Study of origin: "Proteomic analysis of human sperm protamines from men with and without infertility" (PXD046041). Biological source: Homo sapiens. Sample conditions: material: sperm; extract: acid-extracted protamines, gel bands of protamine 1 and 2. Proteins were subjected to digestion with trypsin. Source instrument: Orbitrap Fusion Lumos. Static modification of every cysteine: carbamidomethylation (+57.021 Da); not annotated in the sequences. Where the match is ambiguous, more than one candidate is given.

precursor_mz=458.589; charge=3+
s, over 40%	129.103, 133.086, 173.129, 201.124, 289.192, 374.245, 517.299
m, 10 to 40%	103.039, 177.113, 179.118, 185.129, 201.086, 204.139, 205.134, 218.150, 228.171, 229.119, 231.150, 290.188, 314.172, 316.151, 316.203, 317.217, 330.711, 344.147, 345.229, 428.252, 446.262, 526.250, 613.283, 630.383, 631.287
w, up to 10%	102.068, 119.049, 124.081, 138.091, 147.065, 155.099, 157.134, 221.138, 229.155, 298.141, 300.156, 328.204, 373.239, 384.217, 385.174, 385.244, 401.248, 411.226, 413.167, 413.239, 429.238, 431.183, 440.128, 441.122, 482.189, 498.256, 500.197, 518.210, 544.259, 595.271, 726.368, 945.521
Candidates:
#1 SLDLDSIIAEVKA, 99%
Chemical formula: C60H104N14O22
Calculated mass: 1372.7450 Da
Intensity explained: 38%
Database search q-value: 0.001
Protein's organism: Homo sapiens
Cleavage: one end was not made by the enzyme
Residues the ladder does not order: S1-L2, K12-A13
Annotated peaks: 173.129 = a2; 517.299 = y5; 201.124 = b2; 218.150 = y2; 316.151 = b3; 630.383 = y6; 317.217 = y3; 314.172 = IAE internal; 446.262 = y4; 613.283 = b6-H2O; 428.252 = y4-H2O; 631.287 = b6; 526.250 = b5-H2O; 344.147 = DLD internal; 298.141 = b3-H2O; 429.238 = b4; 300.156 = AEV internal; 413.239 = IAEV internal; 544.259 = b5; 411.226 = b4-H2O; 385.244 = SIIA internal; 726.368 = b7-H2O; 945.521 = y9